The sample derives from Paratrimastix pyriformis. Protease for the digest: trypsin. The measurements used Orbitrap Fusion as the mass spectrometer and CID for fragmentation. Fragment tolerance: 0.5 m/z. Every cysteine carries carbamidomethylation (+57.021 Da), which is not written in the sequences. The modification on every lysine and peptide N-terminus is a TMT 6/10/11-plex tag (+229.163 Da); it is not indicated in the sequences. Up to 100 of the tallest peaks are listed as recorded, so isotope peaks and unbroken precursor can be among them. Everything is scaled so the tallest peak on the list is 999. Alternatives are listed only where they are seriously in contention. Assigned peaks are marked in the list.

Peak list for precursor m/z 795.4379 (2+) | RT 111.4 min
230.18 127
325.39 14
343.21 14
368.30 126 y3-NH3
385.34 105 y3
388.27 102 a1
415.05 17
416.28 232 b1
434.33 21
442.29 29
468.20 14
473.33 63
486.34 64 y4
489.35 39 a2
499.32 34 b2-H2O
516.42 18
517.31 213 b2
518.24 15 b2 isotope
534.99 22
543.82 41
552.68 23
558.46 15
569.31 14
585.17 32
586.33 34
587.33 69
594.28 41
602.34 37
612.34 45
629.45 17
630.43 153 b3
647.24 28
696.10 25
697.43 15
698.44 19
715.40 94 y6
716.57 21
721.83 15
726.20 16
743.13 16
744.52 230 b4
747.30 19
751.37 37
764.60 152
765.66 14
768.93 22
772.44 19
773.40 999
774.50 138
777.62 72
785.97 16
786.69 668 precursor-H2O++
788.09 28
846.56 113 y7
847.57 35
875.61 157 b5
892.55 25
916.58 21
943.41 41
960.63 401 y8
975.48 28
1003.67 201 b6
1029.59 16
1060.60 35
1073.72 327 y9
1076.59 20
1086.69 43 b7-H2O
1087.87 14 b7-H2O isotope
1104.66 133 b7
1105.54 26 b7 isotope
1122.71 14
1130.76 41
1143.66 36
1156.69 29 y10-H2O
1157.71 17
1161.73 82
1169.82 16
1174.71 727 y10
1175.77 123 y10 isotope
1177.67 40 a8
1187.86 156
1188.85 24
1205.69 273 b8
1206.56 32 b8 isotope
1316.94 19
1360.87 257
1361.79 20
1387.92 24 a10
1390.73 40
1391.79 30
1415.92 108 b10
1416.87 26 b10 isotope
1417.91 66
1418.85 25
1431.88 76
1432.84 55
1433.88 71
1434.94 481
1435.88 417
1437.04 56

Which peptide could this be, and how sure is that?
WTINMQTTPLR (very high, 99%)